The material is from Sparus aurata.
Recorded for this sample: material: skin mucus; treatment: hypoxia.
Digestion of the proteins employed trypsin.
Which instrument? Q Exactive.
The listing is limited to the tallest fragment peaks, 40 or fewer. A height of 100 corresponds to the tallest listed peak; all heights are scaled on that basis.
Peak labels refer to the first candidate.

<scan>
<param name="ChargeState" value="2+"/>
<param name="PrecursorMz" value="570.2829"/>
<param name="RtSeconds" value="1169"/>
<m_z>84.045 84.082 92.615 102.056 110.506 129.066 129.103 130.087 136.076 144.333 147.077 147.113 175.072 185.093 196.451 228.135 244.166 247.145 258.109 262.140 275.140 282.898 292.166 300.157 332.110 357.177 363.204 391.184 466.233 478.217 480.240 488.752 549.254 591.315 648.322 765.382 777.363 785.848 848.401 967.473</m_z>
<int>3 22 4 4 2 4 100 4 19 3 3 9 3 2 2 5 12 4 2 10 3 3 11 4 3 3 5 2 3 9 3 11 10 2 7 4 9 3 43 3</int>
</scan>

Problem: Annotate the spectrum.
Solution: y1 +K 147.113, y2 +D 262.140, y3 +E 391.184, y4 +S 478.217, y5 +A 549.254, y6 +V 648.322, y7 +E 777.363, y8 +A 848.401, y9²⁺ +K 488.752, b2 +YK 292.166, b3 +A 363.204, b5 +EV 591.315, y1-H2O 129.103, y1-NH3 130.087, y9-NH3²⁺ 480.240, b2-NH3 275.140, int AEV 300.157, int SED 332.110, imm(E-H2O) 84.045, imm(K-NH3) 84.082, imm(E) 102.056, imm(Y) 136.076

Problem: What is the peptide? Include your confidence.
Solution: YKAEVASEDK
Match probability: 99%

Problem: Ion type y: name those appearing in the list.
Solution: y1, y2, y3, y4, y5, y6, y7, y8 and y9.

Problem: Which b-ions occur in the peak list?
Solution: b2, b3 and b5.

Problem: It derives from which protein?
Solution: 14-3-3 domain-containing protein (ywhaz, A0A671TNW1), residues 129 to 138.

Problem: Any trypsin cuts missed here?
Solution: Yes, 1; the enzyme did not cut after K2.